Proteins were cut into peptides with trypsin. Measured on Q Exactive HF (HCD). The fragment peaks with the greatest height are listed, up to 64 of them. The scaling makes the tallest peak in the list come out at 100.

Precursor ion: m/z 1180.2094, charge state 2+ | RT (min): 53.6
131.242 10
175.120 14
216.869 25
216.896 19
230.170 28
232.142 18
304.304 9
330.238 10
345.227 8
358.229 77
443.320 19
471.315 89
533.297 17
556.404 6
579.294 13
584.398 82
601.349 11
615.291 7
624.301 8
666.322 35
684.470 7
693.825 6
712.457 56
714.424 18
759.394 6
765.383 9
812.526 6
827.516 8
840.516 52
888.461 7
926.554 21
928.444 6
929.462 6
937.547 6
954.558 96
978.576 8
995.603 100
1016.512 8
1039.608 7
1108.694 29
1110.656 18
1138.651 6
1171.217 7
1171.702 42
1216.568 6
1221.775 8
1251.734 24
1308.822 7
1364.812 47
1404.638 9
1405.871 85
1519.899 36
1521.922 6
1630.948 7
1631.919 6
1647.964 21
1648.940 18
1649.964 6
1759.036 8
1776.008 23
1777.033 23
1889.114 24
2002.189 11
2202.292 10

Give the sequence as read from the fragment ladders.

Charge 2+ and m/z 1180.2094 put the neutral mass of the precursor at 2358.404 Da.

y ladder as read from the C-terminus, with water plus a proton (19.018) as the base:
y1 175.120: +156.102 = R
y2 232.142: +57.022 = G
y3 345.227: +113.085 = L/I
y5 601.349: +256.122 = a gap consistent with Q + Q
y6 714.424: +113.075 = L/I
y7 827.516: +113.092 = L/I
y9 995.603: +168.087 = a gap, perhaps A + P
y10 1108.694: +113.091 = L/I
y11 1221.775: +113.081 = L/I
y12 1308.822: +87.047 = S
y13 1405.871: +97.049 = P
y14 1519.899: +114.028 = N
y15 1647.964: +128.065 = Q
y16 1776.008: +128.044 = Q
y18 2002.189: +226.181 = a gap consistent with L/I + L/I
From the last y ion to the intact peptide (MH+): 357.22 = Q with the terminal +229.16

b ions, from the N-terminus, starting at a proton (1.007):
b1 358.229: +357.222 = Q with the terminal +229.16
b2 471.315: +113.086 = L/I
b3 584.398: +113.083 = L/I
b4 712.457: +128.059 = Q
b5 840.516: +128.059 = Q
b6 954.558: +114.042 = N
b8 1138.651: +184.093 = a gap, perhaps P + S
b9 1251.734: +113.083 = L/I
b10 1364.812: +113.078 = L/I

Combined: [TMT6plex]-QLLQQNPSLL[168.087]LL[256.122]LGR. These steps give only the mass of each gap. Leu and Ile weigh the same, so both are written L.

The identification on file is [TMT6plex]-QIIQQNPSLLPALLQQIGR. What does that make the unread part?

168.087 Da is PA, whose residues add up to 168.090.
256.122 Da is QQ, whose residues add up to 256.117.
Total: 2358.395 Da calculated, 2358.404 Da from the precursor.

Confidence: firm
Fragment matches:
175.120	y1
230.170	intact tag
232.142	y2
330.238	a1
345.227	y3
358.229	b1
443.320	a2
471.315	b2
556.404	a3
584.398	b3
601.349	y5
712.457	b4
714.424	y6
812.526	a5
827.516	y7
840.516	b5
937.547	b6-NH3
954.558	b6
978.576	y9-NH3
995.603	y9
1108.694	y10
1110.656	a8
1138.651	b8
1171.217	precursor-H2O++
1171.702	precursor-NH3++
1221.775	y11
1251.734	b9
1308.822	y12
1364.812	b10
1405.871	y13
1519.899	y14
1630.948	y15-NH3
1647.964	y15
1776.008	y16
1889.114	y17
2002.189	y18
Probable co-eluting peptide: [TMT6plex]-AMTPEQEETASLLSSVTQGMESAYVSPSGYR [z=3] - b3 533.297, y5 579.294, y6 666.322, b5 759.394